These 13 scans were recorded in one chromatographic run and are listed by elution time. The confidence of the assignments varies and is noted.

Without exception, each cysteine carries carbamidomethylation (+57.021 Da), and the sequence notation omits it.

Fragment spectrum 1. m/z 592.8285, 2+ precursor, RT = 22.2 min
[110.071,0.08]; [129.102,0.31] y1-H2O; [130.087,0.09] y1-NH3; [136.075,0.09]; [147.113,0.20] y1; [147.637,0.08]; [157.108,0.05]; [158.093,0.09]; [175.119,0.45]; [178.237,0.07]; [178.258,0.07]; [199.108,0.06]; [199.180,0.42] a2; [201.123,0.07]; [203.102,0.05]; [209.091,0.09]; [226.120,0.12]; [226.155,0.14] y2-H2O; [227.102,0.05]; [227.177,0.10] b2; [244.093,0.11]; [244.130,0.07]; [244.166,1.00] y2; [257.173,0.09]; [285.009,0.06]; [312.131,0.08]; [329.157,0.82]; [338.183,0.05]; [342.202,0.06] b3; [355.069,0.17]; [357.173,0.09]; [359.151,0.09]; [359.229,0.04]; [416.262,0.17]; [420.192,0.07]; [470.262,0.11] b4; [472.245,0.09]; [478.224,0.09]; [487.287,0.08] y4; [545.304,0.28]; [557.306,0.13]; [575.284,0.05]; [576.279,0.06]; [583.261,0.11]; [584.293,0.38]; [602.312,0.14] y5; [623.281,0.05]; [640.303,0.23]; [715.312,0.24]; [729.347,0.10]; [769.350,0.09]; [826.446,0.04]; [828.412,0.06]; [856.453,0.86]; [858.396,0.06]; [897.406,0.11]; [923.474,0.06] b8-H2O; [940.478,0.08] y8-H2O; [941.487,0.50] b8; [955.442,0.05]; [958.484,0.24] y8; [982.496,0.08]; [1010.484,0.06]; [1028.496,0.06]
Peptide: LIDQLN[Deamidated]KDPK
Chance of being right: 98%
Mass error: -2.0 ppm; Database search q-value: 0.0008

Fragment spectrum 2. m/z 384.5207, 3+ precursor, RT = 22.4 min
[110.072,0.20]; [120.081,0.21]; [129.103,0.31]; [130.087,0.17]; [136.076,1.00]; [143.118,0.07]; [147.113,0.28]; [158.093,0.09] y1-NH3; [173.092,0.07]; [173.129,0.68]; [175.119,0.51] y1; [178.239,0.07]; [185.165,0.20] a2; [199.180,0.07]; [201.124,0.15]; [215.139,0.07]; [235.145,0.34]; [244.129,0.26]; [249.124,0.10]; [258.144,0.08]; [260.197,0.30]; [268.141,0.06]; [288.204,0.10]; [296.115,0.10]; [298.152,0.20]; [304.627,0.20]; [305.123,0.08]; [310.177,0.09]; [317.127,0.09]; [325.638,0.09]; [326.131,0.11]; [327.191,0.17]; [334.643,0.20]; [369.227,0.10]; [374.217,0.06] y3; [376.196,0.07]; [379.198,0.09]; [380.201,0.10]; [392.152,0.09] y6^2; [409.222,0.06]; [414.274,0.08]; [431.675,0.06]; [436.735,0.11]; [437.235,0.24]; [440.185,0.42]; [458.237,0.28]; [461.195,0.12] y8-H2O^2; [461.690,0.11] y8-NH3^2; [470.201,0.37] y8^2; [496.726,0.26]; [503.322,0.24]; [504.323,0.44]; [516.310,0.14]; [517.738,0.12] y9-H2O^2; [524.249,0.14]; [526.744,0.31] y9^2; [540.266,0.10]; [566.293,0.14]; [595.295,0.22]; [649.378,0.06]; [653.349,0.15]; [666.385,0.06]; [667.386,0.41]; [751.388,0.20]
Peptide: VLGVDQQAQR, carrying a calcium ion in place of two protons (+37.947 Da) at an undetermined site
Chance of being right: 90%

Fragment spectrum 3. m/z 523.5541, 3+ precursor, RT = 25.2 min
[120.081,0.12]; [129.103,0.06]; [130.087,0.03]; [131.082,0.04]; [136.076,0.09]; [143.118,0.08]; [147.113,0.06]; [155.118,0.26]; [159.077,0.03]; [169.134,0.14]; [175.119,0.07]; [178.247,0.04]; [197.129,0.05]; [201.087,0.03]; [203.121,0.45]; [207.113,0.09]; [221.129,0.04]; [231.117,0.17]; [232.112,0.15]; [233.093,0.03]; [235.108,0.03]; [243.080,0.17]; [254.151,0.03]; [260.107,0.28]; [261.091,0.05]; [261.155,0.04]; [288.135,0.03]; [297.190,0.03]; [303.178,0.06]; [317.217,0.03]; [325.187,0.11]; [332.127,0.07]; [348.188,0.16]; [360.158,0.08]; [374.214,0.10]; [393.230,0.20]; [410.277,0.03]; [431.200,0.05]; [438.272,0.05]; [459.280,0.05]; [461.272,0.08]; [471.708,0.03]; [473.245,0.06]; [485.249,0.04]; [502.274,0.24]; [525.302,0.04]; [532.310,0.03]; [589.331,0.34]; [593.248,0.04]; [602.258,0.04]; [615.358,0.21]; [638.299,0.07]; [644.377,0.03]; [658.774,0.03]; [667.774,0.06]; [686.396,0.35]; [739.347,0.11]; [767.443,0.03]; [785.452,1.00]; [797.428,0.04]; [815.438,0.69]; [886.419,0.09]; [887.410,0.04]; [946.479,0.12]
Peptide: none found

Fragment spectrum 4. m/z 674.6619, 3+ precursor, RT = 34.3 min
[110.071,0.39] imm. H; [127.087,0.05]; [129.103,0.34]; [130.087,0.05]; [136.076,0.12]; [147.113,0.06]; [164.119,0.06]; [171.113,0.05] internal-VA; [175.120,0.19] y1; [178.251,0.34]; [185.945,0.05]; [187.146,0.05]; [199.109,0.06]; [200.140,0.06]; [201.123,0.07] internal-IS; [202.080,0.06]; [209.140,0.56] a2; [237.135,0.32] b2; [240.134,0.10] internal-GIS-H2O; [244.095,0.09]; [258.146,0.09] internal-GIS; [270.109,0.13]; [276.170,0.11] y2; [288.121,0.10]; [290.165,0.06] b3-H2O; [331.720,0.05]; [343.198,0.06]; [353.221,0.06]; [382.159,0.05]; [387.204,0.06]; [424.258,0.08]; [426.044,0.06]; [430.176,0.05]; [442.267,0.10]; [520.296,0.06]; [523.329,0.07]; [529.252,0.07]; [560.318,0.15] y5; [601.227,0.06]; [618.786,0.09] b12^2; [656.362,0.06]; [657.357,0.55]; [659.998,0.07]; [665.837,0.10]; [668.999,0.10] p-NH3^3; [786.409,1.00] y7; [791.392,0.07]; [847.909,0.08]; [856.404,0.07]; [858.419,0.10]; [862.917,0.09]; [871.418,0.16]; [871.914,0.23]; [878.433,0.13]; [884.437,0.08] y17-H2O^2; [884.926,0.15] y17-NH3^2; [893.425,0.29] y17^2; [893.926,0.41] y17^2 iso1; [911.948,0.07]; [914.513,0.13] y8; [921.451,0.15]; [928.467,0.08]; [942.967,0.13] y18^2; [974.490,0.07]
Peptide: HVAAGISASEFKPEGQVTR with a calcium ion in place of two protons (+37.947 Da); the site is not settled
Chance of being right: 40%

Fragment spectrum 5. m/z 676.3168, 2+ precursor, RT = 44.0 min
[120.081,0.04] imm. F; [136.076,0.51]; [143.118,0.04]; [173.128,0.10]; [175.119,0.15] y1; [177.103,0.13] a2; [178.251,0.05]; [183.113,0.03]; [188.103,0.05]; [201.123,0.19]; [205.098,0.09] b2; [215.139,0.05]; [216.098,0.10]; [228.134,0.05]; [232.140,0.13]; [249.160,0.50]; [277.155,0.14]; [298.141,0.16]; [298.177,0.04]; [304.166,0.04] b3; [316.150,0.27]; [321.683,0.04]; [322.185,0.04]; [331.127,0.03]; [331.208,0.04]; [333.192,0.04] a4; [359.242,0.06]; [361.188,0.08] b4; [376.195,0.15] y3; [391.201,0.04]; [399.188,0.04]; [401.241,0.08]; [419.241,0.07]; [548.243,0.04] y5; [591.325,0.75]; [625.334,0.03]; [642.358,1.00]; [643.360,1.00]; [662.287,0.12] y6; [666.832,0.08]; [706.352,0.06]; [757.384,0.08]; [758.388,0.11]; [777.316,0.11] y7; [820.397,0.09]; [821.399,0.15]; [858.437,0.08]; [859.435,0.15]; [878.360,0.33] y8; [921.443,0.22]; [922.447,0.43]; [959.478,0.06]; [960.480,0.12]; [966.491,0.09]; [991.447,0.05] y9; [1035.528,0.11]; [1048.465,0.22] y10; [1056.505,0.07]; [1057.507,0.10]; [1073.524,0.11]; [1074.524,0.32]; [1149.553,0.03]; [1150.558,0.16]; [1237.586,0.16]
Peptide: GFVGITDNGN[Deamidated]NSR
Chance of being right: 90%
Could also be: GFVGITDN[Deamidated]GNNSR - 5%
The doubt is over which residue is modified.
Mass error: +2.0 ppm; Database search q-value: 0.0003

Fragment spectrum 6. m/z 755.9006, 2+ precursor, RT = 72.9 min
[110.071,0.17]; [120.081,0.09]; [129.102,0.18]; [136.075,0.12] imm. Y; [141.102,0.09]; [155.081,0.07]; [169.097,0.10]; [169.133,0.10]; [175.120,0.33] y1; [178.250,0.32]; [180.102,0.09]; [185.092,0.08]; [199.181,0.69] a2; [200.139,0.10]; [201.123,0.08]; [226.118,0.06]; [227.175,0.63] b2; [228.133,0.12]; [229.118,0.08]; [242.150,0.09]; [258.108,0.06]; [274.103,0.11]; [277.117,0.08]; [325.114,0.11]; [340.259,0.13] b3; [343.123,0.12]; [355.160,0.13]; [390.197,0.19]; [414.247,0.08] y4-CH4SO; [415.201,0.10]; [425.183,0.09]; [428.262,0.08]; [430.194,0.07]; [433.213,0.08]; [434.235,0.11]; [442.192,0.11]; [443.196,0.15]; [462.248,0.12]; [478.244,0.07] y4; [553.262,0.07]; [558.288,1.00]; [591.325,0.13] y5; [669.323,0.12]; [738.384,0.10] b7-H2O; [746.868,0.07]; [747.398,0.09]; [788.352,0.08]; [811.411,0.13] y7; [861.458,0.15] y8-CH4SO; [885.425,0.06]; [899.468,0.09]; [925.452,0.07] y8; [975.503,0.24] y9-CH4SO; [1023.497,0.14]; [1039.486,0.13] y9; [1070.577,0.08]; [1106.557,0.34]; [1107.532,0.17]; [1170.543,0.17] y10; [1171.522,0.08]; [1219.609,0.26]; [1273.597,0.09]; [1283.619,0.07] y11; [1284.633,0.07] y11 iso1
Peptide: IIIMNNGYLGM[Oxidation]VR isolated at M+1
Chance of being right: 99%
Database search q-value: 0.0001

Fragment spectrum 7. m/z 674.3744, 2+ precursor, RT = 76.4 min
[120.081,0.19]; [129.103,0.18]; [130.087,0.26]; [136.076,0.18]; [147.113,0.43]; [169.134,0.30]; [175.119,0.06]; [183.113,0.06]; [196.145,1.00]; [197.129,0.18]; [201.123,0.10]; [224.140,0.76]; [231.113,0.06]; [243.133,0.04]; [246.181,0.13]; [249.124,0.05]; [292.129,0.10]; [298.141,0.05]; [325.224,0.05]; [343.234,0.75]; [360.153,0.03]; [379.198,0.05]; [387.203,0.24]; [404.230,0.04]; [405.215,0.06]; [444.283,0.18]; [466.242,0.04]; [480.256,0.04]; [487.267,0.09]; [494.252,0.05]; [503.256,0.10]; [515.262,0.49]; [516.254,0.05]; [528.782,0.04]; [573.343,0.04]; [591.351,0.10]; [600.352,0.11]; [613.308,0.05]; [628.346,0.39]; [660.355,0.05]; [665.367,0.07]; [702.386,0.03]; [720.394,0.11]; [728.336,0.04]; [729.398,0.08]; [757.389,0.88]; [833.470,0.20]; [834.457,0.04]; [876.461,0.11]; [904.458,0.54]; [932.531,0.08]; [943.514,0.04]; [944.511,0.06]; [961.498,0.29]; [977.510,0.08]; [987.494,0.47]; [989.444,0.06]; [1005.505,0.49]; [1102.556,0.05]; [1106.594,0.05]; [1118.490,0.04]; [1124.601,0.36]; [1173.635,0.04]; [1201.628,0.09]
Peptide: not identified

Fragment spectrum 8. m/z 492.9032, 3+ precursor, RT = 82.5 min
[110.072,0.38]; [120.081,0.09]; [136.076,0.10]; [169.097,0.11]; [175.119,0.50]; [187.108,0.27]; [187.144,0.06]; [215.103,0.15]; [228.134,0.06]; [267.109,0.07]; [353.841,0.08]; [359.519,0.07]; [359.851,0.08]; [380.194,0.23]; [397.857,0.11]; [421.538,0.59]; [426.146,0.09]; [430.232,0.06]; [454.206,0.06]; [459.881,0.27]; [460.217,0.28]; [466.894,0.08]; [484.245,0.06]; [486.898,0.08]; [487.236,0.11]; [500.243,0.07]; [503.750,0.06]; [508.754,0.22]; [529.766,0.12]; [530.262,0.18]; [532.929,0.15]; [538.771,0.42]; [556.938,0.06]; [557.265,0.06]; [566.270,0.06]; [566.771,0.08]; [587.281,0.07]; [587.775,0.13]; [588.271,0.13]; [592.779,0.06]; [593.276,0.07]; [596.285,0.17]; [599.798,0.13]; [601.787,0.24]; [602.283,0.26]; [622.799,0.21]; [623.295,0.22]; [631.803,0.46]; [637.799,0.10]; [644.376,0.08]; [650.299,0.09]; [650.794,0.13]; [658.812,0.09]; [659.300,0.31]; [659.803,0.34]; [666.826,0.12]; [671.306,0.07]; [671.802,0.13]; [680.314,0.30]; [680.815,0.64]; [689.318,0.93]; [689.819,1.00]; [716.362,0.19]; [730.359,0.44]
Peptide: none found

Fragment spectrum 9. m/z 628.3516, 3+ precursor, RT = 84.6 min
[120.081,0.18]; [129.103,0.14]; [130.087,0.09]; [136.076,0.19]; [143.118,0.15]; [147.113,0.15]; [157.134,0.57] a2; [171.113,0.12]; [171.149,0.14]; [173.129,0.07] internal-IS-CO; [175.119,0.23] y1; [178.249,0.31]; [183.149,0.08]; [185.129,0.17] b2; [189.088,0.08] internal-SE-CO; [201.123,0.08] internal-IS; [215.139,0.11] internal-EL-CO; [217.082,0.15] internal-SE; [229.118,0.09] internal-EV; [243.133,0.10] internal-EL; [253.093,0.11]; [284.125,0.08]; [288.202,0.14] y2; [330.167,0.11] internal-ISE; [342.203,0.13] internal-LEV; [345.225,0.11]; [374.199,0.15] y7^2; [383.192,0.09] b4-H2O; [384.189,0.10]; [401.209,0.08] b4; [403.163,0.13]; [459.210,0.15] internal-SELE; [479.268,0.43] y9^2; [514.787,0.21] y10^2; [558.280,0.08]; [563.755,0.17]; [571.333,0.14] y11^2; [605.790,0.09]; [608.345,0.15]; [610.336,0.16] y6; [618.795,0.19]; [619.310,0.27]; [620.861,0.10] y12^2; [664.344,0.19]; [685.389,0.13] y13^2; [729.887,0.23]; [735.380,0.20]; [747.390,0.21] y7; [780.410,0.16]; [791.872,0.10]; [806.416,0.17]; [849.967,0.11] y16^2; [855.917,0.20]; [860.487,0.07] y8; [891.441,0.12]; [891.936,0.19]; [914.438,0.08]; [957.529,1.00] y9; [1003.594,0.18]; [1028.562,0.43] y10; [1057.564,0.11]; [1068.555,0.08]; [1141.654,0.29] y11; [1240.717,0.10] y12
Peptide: AISELEVLAPLHN[Ammonia-loss]GPALR
Chance of being right: 70%

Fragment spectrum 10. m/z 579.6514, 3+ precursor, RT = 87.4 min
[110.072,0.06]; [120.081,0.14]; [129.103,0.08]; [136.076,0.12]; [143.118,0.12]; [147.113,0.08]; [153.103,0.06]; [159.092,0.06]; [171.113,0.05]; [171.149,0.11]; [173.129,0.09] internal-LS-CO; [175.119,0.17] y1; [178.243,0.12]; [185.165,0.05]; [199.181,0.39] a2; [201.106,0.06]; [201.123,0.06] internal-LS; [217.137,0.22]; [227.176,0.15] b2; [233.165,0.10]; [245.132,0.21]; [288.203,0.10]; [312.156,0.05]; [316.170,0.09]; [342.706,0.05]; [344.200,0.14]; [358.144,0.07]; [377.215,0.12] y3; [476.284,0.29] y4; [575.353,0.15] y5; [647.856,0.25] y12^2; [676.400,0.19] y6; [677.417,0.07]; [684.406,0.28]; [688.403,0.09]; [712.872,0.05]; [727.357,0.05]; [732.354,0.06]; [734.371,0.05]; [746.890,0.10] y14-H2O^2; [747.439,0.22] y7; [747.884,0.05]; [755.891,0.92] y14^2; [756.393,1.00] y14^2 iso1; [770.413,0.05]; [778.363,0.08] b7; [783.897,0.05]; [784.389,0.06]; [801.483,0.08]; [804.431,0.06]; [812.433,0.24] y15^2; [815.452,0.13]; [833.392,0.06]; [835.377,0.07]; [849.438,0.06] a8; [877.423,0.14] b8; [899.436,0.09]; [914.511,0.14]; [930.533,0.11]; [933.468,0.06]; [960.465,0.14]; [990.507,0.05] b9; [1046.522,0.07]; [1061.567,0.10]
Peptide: ILSEPDTVIATVVTTR and a sodium ion in place of a proton (+21.982 Da), position not fixed by the fragments
Chance of being right: 90%

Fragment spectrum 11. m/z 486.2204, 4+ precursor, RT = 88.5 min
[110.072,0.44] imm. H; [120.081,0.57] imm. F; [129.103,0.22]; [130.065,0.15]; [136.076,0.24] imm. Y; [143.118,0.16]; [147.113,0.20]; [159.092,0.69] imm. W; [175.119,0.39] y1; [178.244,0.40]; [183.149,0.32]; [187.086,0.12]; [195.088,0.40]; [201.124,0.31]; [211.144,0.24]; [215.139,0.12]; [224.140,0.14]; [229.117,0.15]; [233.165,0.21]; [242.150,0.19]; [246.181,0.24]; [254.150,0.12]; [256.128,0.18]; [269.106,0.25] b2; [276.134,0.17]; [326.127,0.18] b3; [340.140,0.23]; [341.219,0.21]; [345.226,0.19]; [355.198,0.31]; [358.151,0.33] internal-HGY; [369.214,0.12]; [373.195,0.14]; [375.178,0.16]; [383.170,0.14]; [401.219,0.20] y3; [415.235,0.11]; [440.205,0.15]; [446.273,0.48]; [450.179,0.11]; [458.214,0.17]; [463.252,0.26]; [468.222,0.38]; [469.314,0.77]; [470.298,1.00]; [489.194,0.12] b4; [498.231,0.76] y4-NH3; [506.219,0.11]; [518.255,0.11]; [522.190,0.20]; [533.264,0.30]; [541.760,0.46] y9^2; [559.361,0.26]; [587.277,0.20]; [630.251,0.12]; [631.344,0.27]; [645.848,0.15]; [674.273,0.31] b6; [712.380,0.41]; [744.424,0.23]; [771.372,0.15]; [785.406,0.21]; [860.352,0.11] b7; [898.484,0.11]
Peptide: MHGYQGWFGLDINPER with a sodium ion in place of a proton (+21.982 Da) (unlocalised)
Chance of being right: 40%

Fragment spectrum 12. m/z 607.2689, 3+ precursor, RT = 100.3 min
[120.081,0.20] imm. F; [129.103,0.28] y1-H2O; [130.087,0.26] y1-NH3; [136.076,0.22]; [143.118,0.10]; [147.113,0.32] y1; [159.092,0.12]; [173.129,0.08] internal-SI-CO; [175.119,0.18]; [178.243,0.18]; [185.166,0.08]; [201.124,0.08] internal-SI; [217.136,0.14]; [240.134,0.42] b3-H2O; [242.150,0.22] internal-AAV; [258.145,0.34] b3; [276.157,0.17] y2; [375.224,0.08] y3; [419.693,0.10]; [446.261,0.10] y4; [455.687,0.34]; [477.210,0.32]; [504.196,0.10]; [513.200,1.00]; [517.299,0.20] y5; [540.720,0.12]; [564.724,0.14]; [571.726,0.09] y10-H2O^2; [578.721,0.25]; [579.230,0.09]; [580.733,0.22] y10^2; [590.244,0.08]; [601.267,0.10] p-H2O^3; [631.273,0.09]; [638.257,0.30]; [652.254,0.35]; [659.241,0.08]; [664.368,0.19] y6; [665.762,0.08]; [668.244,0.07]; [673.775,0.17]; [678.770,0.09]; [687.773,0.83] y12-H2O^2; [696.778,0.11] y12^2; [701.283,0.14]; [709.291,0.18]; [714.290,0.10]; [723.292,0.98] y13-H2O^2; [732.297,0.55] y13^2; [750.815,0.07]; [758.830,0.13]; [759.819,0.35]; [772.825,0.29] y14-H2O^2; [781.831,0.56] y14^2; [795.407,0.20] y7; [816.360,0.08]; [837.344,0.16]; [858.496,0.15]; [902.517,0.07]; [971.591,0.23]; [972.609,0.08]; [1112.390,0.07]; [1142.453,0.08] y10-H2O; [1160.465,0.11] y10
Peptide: GSIVAMTPDDMFAAVEK with a calcium ion in place of two protons (+37.947 Da) (unlocalised)
Chance of being right: 90%

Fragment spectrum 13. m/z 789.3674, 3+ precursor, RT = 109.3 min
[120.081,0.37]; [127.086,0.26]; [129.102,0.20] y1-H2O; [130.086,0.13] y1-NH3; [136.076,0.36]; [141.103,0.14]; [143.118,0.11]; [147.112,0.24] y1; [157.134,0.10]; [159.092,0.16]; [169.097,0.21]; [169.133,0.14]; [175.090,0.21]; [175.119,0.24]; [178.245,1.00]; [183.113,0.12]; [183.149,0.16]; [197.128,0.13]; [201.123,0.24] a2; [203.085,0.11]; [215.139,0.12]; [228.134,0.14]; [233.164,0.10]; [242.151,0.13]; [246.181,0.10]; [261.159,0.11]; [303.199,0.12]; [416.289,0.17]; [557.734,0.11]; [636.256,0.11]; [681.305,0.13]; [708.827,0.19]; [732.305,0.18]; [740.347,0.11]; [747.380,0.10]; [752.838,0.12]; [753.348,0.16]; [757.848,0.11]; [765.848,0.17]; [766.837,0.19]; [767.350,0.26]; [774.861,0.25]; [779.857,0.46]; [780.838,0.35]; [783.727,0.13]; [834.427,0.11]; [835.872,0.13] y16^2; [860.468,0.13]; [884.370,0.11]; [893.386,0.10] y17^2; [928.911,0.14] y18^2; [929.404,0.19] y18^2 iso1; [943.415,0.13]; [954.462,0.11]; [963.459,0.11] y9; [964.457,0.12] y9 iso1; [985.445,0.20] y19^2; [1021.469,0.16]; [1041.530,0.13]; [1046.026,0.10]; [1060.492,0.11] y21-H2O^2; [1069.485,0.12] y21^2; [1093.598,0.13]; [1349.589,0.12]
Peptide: IDPALADAEGEAIVEVLDSEGSK + a calcium ion in place of two protons (+37.947 Da) (site open)
Chance of being right: 40%

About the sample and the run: Origin (species): Moorella thermoacetica ATCC 39073. Recorded for this sample: strain: ATCC 39073. The proteins had been digested by trypsin. Acquired on Orbitrap Fusion Lumos with HCD.